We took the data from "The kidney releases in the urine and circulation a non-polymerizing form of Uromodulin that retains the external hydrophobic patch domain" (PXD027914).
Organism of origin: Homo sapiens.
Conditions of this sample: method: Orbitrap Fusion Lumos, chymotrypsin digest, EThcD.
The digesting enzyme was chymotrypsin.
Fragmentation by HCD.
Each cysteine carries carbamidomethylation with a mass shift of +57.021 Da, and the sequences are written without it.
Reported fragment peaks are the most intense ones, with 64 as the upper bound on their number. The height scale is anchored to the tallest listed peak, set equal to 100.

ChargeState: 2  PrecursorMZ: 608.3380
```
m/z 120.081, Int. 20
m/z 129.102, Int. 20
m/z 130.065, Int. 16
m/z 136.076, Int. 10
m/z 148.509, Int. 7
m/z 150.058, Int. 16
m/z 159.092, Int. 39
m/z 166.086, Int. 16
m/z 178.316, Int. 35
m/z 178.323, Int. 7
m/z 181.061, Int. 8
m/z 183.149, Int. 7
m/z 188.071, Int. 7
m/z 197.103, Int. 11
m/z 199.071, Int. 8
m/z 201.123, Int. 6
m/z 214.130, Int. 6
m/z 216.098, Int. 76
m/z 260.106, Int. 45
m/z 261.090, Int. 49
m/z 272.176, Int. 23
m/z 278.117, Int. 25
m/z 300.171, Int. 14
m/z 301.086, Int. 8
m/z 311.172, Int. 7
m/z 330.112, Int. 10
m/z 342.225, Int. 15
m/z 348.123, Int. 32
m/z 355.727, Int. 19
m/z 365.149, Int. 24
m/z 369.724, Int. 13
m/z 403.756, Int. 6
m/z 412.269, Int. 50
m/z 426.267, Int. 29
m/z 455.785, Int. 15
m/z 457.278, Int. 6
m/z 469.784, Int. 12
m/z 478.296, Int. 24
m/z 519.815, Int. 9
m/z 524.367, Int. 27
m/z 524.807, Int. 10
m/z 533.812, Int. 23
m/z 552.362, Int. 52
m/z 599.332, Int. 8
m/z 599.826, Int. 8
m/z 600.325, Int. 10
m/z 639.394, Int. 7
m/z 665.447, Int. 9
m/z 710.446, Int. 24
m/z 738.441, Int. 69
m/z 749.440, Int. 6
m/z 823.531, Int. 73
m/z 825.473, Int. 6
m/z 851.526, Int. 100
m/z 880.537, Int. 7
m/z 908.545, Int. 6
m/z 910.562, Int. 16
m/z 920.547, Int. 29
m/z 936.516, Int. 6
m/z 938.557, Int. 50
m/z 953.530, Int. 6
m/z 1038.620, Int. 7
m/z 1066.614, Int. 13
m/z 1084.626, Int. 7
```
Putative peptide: GRKPIWLSQM (prob. 0.99)
Mods: none
Bond coverage: 7 of 9
Measured neutral mass: 1214.661 Da
Termini: one end was not made by the enzyme
Residues the ladder does not order: G1-R2, P4-I5
What each peak is: b7 (851.526) | internal SQ (216.098) | a7 (823.531) | b6 (738.441) | b5 (552.362) | b8 (938.557) | y2-17 (261.090) | y2-18 (260.106) | Imm-W (159.092) | y3-17 (348.123) | b7(2+) (426.267) | b8-18 (920.547) | a5 (524.367) | y2 (278.117) | a6 (710.446) | y3 (365.149) | b9(2+) (533.812) | internal IW-28 (272.176) | y1 (150.058) | a8 (910.562) | b3 (342.225) | internal IW (300.171) | b9 (1066.614) | b6(2+) (369.724) | b8(2+) (469.784) | b2-17 (197.103) | prec-17(2+) iso1 (600.325) | b9-18(2+) (524.807) | prec-18(2+) (599.332) | prec-17(2+) (599.826) | a9 (1038.620) | internal LS (201.123) | b2 (214.130)